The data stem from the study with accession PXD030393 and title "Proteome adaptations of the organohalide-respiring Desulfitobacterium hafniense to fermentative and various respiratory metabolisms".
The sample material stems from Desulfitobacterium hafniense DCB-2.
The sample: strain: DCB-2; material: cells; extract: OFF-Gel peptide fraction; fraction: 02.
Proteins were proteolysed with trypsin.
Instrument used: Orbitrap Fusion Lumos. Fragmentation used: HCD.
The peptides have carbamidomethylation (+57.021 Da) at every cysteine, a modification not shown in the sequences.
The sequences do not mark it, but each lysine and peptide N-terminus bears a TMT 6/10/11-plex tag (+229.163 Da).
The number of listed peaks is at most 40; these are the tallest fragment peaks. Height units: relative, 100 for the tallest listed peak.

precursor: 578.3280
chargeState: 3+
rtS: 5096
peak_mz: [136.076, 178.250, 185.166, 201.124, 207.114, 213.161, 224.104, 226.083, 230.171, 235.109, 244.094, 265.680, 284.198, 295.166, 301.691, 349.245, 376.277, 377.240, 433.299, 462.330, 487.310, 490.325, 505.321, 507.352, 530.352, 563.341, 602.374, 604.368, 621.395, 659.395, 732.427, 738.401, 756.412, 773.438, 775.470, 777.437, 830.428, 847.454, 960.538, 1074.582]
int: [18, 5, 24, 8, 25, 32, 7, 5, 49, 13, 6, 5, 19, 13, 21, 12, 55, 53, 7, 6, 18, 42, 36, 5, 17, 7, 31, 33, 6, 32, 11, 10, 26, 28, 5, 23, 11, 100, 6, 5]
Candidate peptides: {"FLNQDINGPEK": "confident, 99%"}
PTMs: only the fixed ones
Mass error: +3.5 ppm
Intensity explained: 70%
Bond coverage: 10 of 10
Precursor neutral mass: 1731.962 Da
Order not shown by the fragments: none
Assignments: 376.277 (y1); 505.321 (y2); 602.374 (y3); 301.691 (y3 2+); 659.395 (y4); 773.438 (y5); 377.240 (b1); 490.325 (b2); 604.368 (b3); 732.427 (b4); 847.454 (b5); 960.538 (b6); 1074.582 (b7); 487.310 (y2-H2O); 756.412 (y5-NH3); 830.428 (b5-NH3); 349.245 (a1); 462.330 (a2); 244.094 (internal QD); 230.171 (intact tag)